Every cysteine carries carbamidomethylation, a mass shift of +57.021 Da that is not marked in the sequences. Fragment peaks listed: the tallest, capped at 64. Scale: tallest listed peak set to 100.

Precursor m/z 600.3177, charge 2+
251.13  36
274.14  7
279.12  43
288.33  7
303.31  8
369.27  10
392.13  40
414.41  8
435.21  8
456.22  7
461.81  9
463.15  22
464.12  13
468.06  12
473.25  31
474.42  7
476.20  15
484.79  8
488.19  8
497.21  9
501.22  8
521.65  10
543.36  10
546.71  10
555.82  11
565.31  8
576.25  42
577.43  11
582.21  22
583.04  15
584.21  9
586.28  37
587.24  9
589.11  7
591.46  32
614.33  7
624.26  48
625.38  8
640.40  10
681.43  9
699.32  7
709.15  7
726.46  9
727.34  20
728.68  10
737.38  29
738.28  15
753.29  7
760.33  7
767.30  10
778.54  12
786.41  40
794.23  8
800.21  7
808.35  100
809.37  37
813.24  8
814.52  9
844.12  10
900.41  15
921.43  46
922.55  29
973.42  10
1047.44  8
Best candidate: DYIALNEDLK(+6)
Probability: 0.45
Other candidates: DYLALNEDLK(+6) (confidence 0.45)
These differ only by I and L, which have the same mass.
Peak annotations for the leading candidate:
ion	m/z
a2	251.13
b2	279.12
y6²⁺	369.27
b3	392.13
a4	435.21
b4	463.15
b5	576.25
b5 iso1	577.43
p-H2O²⁺	591.46
y5	624.26
y5 iso1	625.38
y6	737.38
y6 iso1	738.28
y7	808.35
y7 iso1	809.37
y8	921.43
y8 iso1	922.55
b9	1047.44

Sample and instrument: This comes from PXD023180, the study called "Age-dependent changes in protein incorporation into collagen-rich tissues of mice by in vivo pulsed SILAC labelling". Biological source: Mus musculus. The sample: treatment: pulsed SILAC heavy lysine diet. Proteolytic enzyme: trypsin. The method of fragmentation was CID. Fragment masses are of low resolution, good to about 0.5 m/z.